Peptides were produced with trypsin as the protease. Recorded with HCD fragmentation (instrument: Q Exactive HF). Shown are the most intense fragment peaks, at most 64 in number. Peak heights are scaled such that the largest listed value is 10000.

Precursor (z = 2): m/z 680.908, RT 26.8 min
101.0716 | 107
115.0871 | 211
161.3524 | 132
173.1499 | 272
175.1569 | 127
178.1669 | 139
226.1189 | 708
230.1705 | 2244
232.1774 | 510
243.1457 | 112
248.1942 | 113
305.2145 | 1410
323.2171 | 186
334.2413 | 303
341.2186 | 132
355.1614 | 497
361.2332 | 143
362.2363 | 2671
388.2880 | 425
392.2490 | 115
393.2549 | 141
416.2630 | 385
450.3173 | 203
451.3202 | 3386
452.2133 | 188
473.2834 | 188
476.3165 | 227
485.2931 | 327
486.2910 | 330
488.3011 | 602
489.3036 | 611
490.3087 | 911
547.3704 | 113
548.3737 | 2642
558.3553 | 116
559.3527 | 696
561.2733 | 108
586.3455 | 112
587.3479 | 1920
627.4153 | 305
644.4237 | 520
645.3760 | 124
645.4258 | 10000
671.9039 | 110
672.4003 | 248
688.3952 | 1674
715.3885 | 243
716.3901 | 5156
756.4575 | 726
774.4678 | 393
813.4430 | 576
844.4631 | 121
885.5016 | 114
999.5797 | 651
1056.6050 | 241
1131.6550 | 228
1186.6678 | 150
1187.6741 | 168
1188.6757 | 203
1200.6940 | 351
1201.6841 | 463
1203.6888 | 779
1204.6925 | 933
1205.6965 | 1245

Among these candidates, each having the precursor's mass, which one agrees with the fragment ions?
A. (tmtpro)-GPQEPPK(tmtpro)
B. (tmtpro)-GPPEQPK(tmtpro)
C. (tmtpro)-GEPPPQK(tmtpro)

Chosen: A ((tmtpro)-GPQEPPK(tmtpro)).

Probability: 0.99
Labelled peaks: [(645.43, "y3"), (716.39, "b4"), (451.32, "y1"), (362.24, "b1"), (548.37, "y2"), (587.35, "b3"), (688.40, "a4"), (305.21, "whole tag"), (756.46, "y4-H2O"), (226.12, "internal-PQ"), (559.35, "a3"), (999.58, "y6"), (813.44, "b5"), (355.16, "internal-PQE"), (774.47, "y4"), (627.42, "y3-H2O"), (334.24, "a1"), (672.40, "prec-NH3 2+"), (452.21, "internal-PQEP"), (885.50, "y5-NH3"), (671.90, "prec-H2O 2+"), (101.07, "Imm-Q")]